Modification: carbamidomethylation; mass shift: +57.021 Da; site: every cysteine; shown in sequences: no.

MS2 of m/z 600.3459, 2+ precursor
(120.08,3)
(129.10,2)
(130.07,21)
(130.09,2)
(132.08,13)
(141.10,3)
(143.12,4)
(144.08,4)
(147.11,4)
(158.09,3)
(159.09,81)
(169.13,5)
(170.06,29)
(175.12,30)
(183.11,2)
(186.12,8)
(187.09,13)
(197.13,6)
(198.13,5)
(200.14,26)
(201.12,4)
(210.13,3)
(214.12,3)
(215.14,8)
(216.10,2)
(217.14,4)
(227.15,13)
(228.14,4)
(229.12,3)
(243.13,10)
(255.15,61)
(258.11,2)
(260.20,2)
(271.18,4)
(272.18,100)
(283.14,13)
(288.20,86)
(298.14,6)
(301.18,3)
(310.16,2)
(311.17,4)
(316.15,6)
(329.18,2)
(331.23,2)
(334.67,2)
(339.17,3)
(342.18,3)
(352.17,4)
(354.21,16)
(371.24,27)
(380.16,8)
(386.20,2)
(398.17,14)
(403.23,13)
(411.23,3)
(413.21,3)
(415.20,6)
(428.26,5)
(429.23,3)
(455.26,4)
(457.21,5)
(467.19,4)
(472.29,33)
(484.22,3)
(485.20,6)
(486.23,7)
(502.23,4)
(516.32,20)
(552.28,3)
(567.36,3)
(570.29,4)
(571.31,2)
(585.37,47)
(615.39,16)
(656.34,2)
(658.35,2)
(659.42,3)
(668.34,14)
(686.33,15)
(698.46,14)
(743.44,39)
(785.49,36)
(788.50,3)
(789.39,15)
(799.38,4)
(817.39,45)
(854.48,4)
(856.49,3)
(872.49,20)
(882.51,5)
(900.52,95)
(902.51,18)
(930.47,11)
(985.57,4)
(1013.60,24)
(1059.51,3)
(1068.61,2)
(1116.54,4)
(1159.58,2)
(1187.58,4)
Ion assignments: 272.18 is a2, 900.52 is y8, 159.09 is imm W, 585.37 is y5, 785.49 is y7, 472.29 is y4, 175.12 is y1, 371.24 is y3, 1013.60 is y9, 354.21 is y3-NH3, 698.46 is y6, 215.14 is int LT, 415.20 is b3, 197.13 is int PV, 298.14 is int LDS-H2O, 316.15 is int LDS, 882.51 is y8-H2O, 169.13 is int PV-CO, 201.12 is int SL, 455.26 is y4-NH3, 502.23 is b4, 229.12 is int LD, 567.36 is y5-H2O, 158.09 is y1-NH3, 484.22 is b4-H2O, 183.11 is int SL-H2O
Suggested sequence: WLDSLLTPVR
Confidence in the match: very high
Intensity explained: 45%
Bonds covered: 8 of 9
Protein: Interferon regulatory factor 1 (IRF1, P10914)
Residues: 305-314
Species: Homo sapiens
Observed mass: 1198.677 Da
Cleavage: one end was not made by the enzyme

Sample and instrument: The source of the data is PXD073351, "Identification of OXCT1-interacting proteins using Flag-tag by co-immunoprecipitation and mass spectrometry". Sampled organism(s): Homo sapiens. Flag immunoprecipitation from Huh7 cells, Flag peptide elution, SDS-PAGE with Coomassie staining, band excision, TCEP reduction, iodoacetamide alkylation, in-gel trypsin digestion; LC-MS/MS on Q Exactive HF-X. Sample details: strain: Huh7; material: cells; extract: Flag immunoprecipitate, in-gel trypsin digest. Proteins were subjected to digestion with trypsin. Instrument: Q Exactive HF-X; fragmentation: HCD.